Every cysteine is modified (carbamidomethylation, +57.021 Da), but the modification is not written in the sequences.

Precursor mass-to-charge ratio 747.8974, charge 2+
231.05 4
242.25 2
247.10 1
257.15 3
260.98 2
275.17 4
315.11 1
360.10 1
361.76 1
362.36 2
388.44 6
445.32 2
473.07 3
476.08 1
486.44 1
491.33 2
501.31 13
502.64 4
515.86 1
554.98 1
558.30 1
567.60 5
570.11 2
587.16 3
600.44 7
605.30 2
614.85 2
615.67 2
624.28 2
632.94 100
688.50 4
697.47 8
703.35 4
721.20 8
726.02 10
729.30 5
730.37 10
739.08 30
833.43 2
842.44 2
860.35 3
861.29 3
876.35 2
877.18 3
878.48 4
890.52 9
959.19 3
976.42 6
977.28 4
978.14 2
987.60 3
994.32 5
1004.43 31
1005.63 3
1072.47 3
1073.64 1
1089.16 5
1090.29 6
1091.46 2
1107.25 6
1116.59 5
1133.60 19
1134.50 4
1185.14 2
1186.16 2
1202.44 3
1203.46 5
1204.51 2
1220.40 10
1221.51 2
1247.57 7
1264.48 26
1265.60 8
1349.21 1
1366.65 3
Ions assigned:
* 231.05 = b2
* 257.15 = y2-H2O
* 275.17 = y2
* 473.07 = b4-H2O
* 501.31 = y4
* 587.16 = b5-H2O
* 600.44 = y5
* 632.94 = y10++
* 697.47 = y11++
* 730.37 = y6-NH3 or b6-H2O
* 739.08 = precursor-H2O++
* 877.18 = b7-H2O
* 890.52 = y7
* 976.42 = b8-H2O
* 987.60 = y8-NH3
* 994.32 = b8
* 1004.43 = y8
* 1005.63 = y8 isotope
* 1090.29 = b9-NH3
* 1091.46 = b9-NH3 isotope
* 1107.25 = b9
* 1116.59 = y9-NH3
* 1133.60 = y9
* 1134.50 = y9 isotope
* 1202.44 = b10-H2O
* 1203.46 = b10-NH3
* 1204.51 = b10-NH3 isotope
* 1220.40 = b10
* 1221.51 = b10 isotope
* 1247.57 = y10-NH3
* 1264.48 = y10
* 1265.60 = y10 isotope
Best candidate: TEMENE(me)FVLIKK
Match probability: 90%
Modifications: methylation on E6 | Bond coverage: 9 of 11 | Protein match: Keratin, type II cytoskeletal 8 (KRT8, P05787) | Position in protein: 187-198 | Protein's organism: Homo sapiens | Neutral mass: 1493.780 Da | Order not fixed by the main ion series: E6-F7

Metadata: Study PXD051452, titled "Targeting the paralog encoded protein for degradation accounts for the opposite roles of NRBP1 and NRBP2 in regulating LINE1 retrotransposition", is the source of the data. The sample comes from Homo sapiens. Recorded for this sample: strain: MCF-7; material: cells; extract: immunoprecipitate, in-gel trypsin digest. Enzyme: trypsin. Expect fragment mass errors of up to 0.5 m/z.